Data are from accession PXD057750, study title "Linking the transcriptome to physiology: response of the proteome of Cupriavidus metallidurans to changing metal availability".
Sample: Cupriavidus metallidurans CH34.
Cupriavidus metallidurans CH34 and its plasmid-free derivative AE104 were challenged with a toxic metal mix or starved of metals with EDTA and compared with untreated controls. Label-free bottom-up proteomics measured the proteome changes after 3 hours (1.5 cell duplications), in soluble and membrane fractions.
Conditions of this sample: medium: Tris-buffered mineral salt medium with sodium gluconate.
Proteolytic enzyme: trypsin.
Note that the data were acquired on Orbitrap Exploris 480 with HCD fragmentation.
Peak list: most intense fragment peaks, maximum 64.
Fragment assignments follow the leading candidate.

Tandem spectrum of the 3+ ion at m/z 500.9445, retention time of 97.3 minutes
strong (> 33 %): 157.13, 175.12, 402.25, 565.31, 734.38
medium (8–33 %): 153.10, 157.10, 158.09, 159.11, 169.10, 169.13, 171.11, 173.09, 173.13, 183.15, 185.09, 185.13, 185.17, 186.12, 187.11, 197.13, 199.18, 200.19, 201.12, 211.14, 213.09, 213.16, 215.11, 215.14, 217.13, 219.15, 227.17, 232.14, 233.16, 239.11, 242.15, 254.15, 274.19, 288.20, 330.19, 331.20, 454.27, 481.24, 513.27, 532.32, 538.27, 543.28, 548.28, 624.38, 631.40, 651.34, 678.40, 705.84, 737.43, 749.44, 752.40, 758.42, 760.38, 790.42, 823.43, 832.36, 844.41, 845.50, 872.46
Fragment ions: 175.12 y1, 232.14 y2, 402.25 y4, 565.31 y5, 678.40 y6, 749.44 y7, 239.11 b2, 481.24 b4, 538.27 b5, 651.34 b6, 752.40 b7, 823.43 b8, 158.09 y1-NH3, 215.11 y2-NH3, 548.28 y5-NH3, 734.38 b7-H2O
Plausible peptides:
* HTEIGLTAIYGIGR | 0.99
Modifications: none
Molecular formula: C67H109N19O20
Monoisotopic mass: 1499.8096 Da
Precursor mass error: +1.4 ppm
Share of listed intensity explained: 38%
Backbone bonds with an ion: 10 of 13
Protein match: Small ribosomal subunit protein uS13 (rpsM, Q1LI60)
Position in protein: 14-27